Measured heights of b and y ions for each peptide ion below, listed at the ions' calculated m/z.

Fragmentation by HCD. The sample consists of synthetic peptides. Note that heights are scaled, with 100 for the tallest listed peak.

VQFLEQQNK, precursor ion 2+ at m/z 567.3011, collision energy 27
147.113:2.4 y(1)
228.134:81.7 b(2)
261.156:6.6 y(2)
323.661:0.2 y(5)(2+)
375.203:18.7 b(3)
380.203:1.4 y(6)(2+)
389.214:6.1 y(3)
453.738:4.3 y(7)(2+)
488.287:2.6 b(4)
517.273:9.9 y(4)
517.767:8.5 y(8)(2+)
617.329:1.6 b(5)
646.315:24.1 y(5)
745.388:1.0 b(6)
759.400:25.3 y(6)
873.446:0.8 b(7)
906.468:100.0 y(7)
987.489:0.3 b(8)
1034.526:2.1 y(8)

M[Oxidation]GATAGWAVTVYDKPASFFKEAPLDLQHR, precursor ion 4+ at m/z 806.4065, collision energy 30
175.119:16.1 y(1)
205.064:81.9 b(2)
276.101:65.4 b(3)
312.178:6.3 y(2)
377.149:13.1 b(4)
439.746:17.9 y(7)(2+)
440.236:15.2 y(3)
448.186:7.5 b(5)
475.264:6.7 y(8)(2+)
505.208:3.8 b(6)
553.320:33.3 y(4)
603.833:6.2 y(10)(2+)
628.676:3.6 y(16)(3+)
668.347:13.5 y(5)
677.367:5.2 y(11)(2+)
721.372:6.3 y(18)(3+)
750.902:4.2 y(12)(2+)
754.395:3.7 y(19)(3+)
762.324:11.6 b(8)
781.432:10.0 y(6)
788.078:5.1 y(20)(3+)
794.418:4.2 y(13)(2+)
844.780:4.7 y(22)(3+)
852.426:4.2 b(24)(3+)
878.462:100.0 y(15)(2+)
878.484:100.0 y(7)
925.813:8.6 y(24)(3+)
942.510:15.3 y(16)(2+)
949.521:33.6 y(8)
983.175:7.0 y(26)(3+)
1000.023:12.4 y(17)(2+)
1078.564:26.9 y(9)
1081.555:19.8 y(18)(2+)
1181.613:16.3 y(20)(2+)
1206.659:6.1 y(10)
1266.666:6.7 y(22)(2+)

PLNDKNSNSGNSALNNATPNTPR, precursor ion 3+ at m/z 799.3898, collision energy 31
175.119:3.8 y(1)
211.144:16.0 b(2)
272.172:15.0 y(2)
292.661:3.9 y(5)(2+)
325.187:12.1 b(3)
440.214:14.3 b(4)
487.262:3.8 y(4)
568.309:4.1 b(5)
571.265:14.0 b(11)(2+)
584.315:100.0 y(5)
614.781:14.5 b(12)(2+)
650.300:12.4 b(13)(2+)
685.363:54.6 y(6)
756.400:38.0 y(7)
763.863:6.5 b(15)(2+)
870.443:39.3 y(8)
984.486:64.9 y(9)
1097.570:30.9 y(10)
1168.607:11.3 y(11)
1299.592:4.1 b(13)

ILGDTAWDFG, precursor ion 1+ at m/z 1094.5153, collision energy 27
223.108:14.5 y(2)
227.175:14.1 b(2)
284.197:3.6 b(3)
338.135:7.1 y(3)
399.224:27.5 b(4)
500.271:27.8 b(5)
524.214:31.5 y(4)
571.309:96.0 b(6)
595.251:7.7 y(5)
696.299:10.0 y(6)
757.388:59.2 b(7)
811.326:1.3 y(7)
868.347:9.0 y(8)
872.415:100.0 b(8)
981.431:7.3 y(9)
1019.483:37.1 b(9)

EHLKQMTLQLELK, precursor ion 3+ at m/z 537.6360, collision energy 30
147.113:55.4 y(1)
260.197:86.9 y(2)
267.109:63.4 b(2)
315.695:2.2 y(5)(2+)
318.677:2.1 b(5)(2+)
372.237:10.0 y(6)(2+)
380.193:29.1 b(3)
384.197:7.3 b(6)(2+)
389.239:20.2 y(3)
434.721:12.2 b(7)(2+)
488.281:1.3 y(8)(2+)
491.263:13.0 b(8)(2+)
502.324:69.8 y(4)
508.288:12.8 b(4)
555.292:15.9 b(9)(2+)
611.834:8.9 b(10)(2+)
616.358:34.1 y(10)(2+)
630.382:96.1 y(5)
636.346:13.5 b(5)
672.900:38.9 y(11)(2+)
676.356:7.8 b(11)(2+)
741.429:4.9 y(12)(2+)
743.466:100.0 y(6)
767.387:9.1 b(6)
844.514:67.2 y(7)
868.435:7.6 b(7)
975.554:23.0 y(8)
981.519:6.0 b(8)
1103.613:14.8 y(9)

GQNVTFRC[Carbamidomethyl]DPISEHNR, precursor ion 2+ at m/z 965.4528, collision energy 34
175.119:19.9 y(1)
186.087:11.5 b(2)
289.162:4.6 y(2)
300.130:12.2 b(3)
399.199:6.0 b(4)
426.221:20.1 y(3)
555.263:4.4 y(4)
642.295:5.5 y(5)
642.299:5.5 y(10)(2+)
852.432:100.0 y(7)
878.397:3.5 b(15)(2+)
1078.474:88.6 b(9)
1127.490:7.6 y(9)
1504.685:5.8 b(13)

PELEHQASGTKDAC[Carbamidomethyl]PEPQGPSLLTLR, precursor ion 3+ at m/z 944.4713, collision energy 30
175.119:9.7 y(1)
227.103:28.0 b(2)
340.187:8.6 b(3)
389.251:5.7 y(3)
469.229:9.7 b(4)
502.335:5.1 y(4)
541.322:59.3 y(10)(2+)
606.288:17.0 b(5)
615.419:3.4 y(5)
647.307:11.6 b(12)(2+)
654.370:17.9 y(12)(2+)
682.826:11.7 b(13)(2+)
734.347:25.9 b(6)
762.841:32.3 b(14)(2+)
799.504:15.1 y(7)
805.384:18.1 b(7)
856.525:34.7 y(8)
875.889:47.2 b(16)(2+)
892.416:7.9 b(8)
924.415:4.2 b(17)(2+)
949.437:5.4 b(9)
970.499:5.2 y(18)(2+)
984.584:6.2 y(9)
988.444:6.0 b(18)(2+)
1014.015:10.5 y(19)(2+)
1016.955:5.6 b(19)(2+)
1049.533:13.6 y(20)(2+)
1050.485:12.1 b(10)
1081.636:100.0 y(10)
1113.563:9.4 y(21)(2+)
1182.092:9.2 y(22)(2+)
1246.614:4.5 y(23)(2+)
1293.607:6.5 b(12)
1307.732:51.6 y(12)
1364.644:5.5 b(13)
1467.762:4.4 y(13)
1524.675:11.0 b(14)
1750.770:5.2 b(16)

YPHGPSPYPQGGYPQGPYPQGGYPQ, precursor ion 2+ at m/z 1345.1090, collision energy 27
244.129:43.4 y(2)
261.123:2.5 b(2)
398.182:4.3 b(3)
407.193:8.5 y(3)
455.204:1.9 b(4)
521.235:3.6 y(5)
639.289:11.8 b(6)
746.347:77.6 y(7)
890.908:2.7 b(17)(2+)
899.405:34.1 b(8)
909.410:2.3 y(8)
972.439:14.6 b(18)(2+)
1006.463:12.0 y(9)
1063.484:27.7 y(10)
1084.995:21.7 b(20)(2+)
1113.506:10.4 b(21)(2+)
1124.516:10.3 b(10)
1142.016:22.0 b(22)(2+)
1181.537:5.2 b(11)
1215.051:15.5 y(23)(2+)
1223.548:100.0 b(23)(2+)
1238.559:11.9 b(12)
1288.596:60.4 y(12)
1401.622:86.9 b(13)
1451.659:3.1 y(13)
1498.675:2.8 b(14)
1508.680:2.9 y(14)
1565.702:3.7 y(15)
1626.734:33.4 b(15)
1683.755:24.8 b(16)
1790.813:9.7 y(17)
1943.871:38.5 b(18)